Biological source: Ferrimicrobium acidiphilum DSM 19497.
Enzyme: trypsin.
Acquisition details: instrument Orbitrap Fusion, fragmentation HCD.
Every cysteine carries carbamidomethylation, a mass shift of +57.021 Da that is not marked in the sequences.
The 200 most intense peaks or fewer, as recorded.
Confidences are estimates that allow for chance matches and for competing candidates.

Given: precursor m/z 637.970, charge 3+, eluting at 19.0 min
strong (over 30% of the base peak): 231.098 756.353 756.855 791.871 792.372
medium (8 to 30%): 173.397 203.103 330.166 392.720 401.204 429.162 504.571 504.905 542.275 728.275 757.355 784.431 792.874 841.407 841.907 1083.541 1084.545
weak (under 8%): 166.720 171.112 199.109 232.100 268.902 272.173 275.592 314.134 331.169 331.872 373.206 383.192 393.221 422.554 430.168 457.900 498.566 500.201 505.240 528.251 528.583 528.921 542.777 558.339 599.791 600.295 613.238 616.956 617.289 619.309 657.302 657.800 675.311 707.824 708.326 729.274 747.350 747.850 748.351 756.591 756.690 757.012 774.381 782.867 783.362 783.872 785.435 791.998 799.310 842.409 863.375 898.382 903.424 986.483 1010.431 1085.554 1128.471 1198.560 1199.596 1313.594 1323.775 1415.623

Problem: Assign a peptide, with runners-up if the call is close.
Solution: TEVAPTDDPSDPEGTKPR (0.99)

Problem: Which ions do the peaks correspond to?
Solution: {"272.173": "y2", "558.339": "y5", "784.431": "y7", "392.720": "y7²⁺", "986.483": "y9", "1083.541": "y10", "542.275": "y10²⁺", "1198.560": "y11", "599.791": "y11²⁺", "1313.594": "y12", "657.302": "y12²⁺", "707.824": "y13²⁺", "756.353": "y14²⁺", "791.871": "y15²⁺", "528.251": "y15³⁺", "841.407": "y16²⁺", "231.098": "b2", "330.166": "b3", "401.204": "b4", "1128.471": "b11", "747.350": "y14-H2O²⁺", "782.867": "y15-H2O²⁺", "783.362": "y15-NH3²⁺", "383.192": "b4-H2O", "203.103": "a2", "373.206": "a4", "171.112": "internal VA", "199.109": "internal PT", "314.134": "internal PTD", "429.162": "internal PTDD", "232.100": "b2+i", "331.169": "b3+i", "393.221": "y7²⁺+i", "430.168": "internal PTDD+i", "528.583": "y15³⁺+i", "528.921": "y15³⁺+2i", "542.777": "y10²⁺+i", "600.295": "y11²⁺+i", "657.800": "y12²⁺+i", "708.326": "y13²⁺+i", "747.850": "y14-H2O²⁺+i", "756.855": "y14²⁺+i", "757.355": "y14²⁺+2i", "785.435": "y7+i", "792.372": "y15²⁺+i", "792.874": "y15²⁺+2i", "841.907": "y16²⁺+i", "842.409": "y16²⁺+2i", "1084.545": "y10+i", "1085.554": "y10+2i"}